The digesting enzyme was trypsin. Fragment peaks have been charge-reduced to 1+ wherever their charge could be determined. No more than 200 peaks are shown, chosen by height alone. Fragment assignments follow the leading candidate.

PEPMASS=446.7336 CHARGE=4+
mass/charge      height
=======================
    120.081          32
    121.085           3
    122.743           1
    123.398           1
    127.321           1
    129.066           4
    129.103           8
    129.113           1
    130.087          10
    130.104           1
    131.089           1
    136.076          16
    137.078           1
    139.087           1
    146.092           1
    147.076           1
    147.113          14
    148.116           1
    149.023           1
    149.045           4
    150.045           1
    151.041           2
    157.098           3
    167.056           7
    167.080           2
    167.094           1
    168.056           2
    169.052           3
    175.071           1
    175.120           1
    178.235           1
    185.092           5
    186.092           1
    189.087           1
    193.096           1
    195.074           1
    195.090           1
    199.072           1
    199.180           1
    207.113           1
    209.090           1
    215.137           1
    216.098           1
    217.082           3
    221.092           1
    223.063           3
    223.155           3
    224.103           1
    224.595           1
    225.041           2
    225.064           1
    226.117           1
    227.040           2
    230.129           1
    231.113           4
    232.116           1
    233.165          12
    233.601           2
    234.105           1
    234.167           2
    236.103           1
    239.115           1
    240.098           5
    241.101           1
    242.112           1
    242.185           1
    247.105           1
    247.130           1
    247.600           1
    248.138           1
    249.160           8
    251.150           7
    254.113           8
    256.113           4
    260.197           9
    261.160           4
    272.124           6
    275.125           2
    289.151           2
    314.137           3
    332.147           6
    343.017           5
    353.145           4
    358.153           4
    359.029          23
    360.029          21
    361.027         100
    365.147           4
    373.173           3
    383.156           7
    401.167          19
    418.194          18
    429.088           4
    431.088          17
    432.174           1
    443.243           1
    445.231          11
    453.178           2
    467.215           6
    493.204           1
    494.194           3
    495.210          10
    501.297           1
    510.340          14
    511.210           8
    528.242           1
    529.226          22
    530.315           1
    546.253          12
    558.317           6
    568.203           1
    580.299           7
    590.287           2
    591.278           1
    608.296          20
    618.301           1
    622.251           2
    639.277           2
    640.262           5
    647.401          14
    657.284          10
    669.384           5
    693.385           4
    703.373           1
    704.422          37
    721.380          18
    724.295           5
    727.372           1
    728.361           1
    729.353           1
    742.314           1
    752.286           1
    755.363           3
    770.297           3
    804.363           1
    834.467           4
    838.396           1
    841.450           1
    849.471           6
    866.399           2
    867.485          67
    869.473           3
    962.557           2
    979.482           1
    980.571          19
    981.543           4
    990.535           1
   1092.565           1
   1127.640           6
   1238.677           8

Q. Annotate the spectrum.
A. 147.113: y1+ +K | 260.197: y2+ +I | 510.340: y4+ +HI | 647.401: y5+ +H | 704.422: y6+ +G | 867.485: y7+ +Y | 980.571: y8+ +L | 1127.640: y9+ +F | 185.092: b2+ +PS | 272.124: b3+ +S | 401.167: b4+ +E | 529.226: b5+ +Q | 657.284: b6+ +Q | 129.103: y1-H2O+ | 130.087: y1-NH3+ | 242.185: y2-H2O+ | 1238.677: y10-NH3+ | 167.080: b2-H2O+ | 254.113: b3-H2O+ | 383.156: b4-H2O+ | 511.210: b5-H2O+ | 639.277: b6-H2O+ | 640.262: b6-NH3+ | 157.098: a2+ | 373.173: a4+ | 147.076: internal-SS-CO | 167.094: internal-GH-CO | 175.071: internal-SS | 189.087: internal-SE-CO | 193.096: internal-YG-CO | 195.090: internal-GH | 199.072: internal-SE-H2O | 217.082: internal-SE | 221.092: internal-YG | 223.155: internal-HI-CO | 233.165: internal-FL-CO | 247.130: internal-HH-CO | 251.150: internal-HI | 261.160: internal-FL | 275.125: internal-HH | 332.147: internal-GHH | 358.153: internal-YGH | 432.174: internal-SSEQ | 445.231: internal-GHHI | 495.210: internal-YGHH | 501.297: internal-HHII | 120.081: imm F | 136.076: imm Y | 121.085: imm F iso1 | 130.104: y1-H2O+ iso1 | 131.089: y1-NH3+ iso1 | 137.078: imm Y iso1 | 148.116: y1+ iso1 | 234.167: internal-FL-CO iso1

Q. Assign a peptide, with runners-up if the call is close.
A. PSSEQQFLYGHHIIK
Match confidence: confident, 99%
Alternative assignments: nothing close

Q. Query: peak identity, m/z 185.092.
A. Ion b2+ is the peak at m/z 185.092: the first 2 residues (PS), charge 1+.